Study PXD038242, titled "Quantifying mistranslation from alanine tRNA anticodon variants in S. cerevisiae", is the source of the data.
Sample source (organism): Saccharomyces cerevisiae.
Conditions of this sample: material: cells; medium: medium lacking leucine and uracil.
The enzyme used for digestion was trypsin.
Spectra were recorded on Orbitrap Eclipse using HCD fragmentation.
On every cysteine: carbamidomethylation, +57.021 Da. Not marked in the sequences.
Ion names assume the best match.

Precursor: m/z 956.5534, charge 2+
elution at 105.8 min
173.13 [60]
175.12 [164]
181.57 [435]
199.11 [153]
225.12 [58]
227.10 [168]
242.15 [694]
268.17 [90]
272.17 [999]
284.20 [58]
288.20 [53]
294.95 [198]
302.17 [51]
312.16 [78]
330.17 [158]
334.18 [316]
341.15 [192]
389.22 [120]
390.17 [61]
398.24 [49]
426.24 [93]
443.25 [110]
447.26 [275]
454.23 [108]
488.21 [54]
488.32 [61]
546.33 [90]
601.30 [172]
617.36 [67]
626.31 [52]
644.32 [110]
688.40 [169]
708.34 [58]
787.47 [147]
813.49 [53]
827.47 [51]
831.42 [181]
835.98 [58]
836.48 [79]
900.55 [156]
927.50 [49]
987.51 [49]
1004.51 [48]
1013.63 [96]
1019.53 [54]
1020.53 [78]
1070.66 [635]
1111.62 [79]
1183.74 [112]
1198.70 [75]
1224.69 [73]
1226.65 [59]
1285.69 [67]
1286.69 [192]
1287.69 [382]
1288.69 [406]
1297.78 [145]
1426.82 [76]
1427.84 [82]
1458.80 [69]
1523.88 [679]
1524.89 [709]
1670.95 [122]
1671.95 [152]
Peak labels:
- 175.12: y1+
- 225.12: b2-NH3+
- 242.15: b2+
- 284.20: internal IGL
- 288.20: y2+
- 312.16: internal ETV-H2O
- 330.17: internal ETV
- 341.15: internal PEN
- 389.22: b3+
- 398.24: internal NIGL
- 443.25: internal ETVL
- 454.23: internal PENI
- 488.21: internal FPEN
- 488.32: y4+
- 617.36: y5+
- 688.40: y6+
- 787.47: y7+
- 835.98: y15++
- 836.48: y15++ isotope
- 900.55: y8+
- 1013.63: y9+
- 1070.66: y10+
- 1183.74: y11+
- 1224.69: b11+
- 1297.78: y12+
- 1426.82: y13+
- 1427.84: y13+ isotope
- 1523.88: y14+
- 1524.89: y14+ isotope
- 1670.95: y15+
- 1671.95: y15+ isotope
Hits:
1. AK(ac)FPENIGLLVAETVLR (confidence 0.75)
2. (ac)-AKFPENIGLLVAETVLR (confidence 0.25)
The peaks do not settle the modification site.
Organism: Saccharomyces cerevisiae | Measured neutral mass: 1911.092 Da